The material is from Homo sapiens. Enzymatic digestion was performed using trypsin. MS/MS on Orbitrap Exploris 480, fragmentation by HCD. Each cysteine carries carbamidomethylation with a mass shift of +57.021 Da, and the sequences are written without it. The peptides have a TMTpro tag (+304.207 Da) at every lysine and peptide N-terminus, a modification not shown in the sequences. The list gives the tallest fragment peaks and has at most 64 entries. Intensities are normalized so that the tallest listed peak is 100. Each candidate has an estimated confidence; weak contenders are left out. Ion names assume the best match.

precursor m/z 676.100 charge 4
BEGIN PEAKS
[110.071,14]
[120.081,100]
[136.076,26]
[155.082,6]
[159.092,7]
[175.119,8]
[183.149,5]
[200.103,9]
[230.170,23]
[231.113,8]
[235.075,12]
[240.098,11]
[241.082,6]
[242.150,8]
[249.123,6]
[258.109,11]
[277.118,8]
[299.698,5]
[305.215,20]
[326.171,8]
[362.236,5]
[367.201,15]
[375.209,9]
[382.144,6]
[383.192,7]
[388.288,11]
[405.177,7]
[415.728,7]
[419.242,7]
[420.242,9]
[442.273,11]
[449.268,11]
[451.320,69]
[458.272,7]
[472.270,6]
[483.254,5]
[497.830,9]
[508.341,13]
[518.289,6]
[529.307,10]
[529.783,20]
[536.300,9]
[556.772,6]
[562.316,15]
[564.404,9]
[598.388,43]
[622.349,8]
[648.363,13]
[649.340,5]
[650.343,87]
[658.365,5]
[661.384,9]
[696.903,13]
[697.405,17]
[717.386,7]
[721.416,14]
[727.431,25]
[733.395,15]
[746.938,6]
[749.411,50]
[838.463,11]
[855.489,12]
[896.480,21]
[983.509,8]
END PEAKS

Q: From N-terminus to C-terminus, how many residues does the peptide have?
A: It contains 18 residues.

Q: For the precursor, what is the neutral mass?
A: It is 2700.371 Da, since (m/z − 1.00728) × 4 gives that value.

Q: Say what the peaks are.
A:
451.320,y1 +K
598.388,y2 +F
299.698,y2^2
727.431,y3 +E
855.489,y4 +Q
648.363,y8^2
362.236,b1 +G
449.268,b2 +S
536.300,b3 +S
650.343,b4 +N
749.411,b5 +V
896.480,b6 +F
983.509,b7 +S
838.463,y4-NH3
419.242,y4-H2O^2
518.289,b3-H2O
622.349,a4
721.416,a5
200.103,internal QA
235.075,internal SM[Oxidation]
240.098,internal EQ-H2O
242.150,internal QI
249.123,internal FE-CO
258.109,internal EQ
277.118,internal FE
382.144,internal FSM[Oxidation]
405.177,internal FEQ
120.081,F immonium
305.215,cleaved tag

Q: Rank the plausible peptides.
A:
1) GSSNVFSM[Oxidation]FEQAQIQEFK 99%

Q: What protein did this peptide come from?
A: Myosin regulatory light chain 2, atrial isoform (MYL7, Q01449), residues 21 to 38.

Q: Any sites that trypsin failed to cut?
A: None present.

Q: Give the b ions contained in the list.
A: b1, b2, b3, b4, b5, b6 and b7.

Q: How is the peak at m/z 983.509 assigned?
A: m/z 983.509 is identified as b7, representing the first 7 residues (GSSNVFS), charge 1+.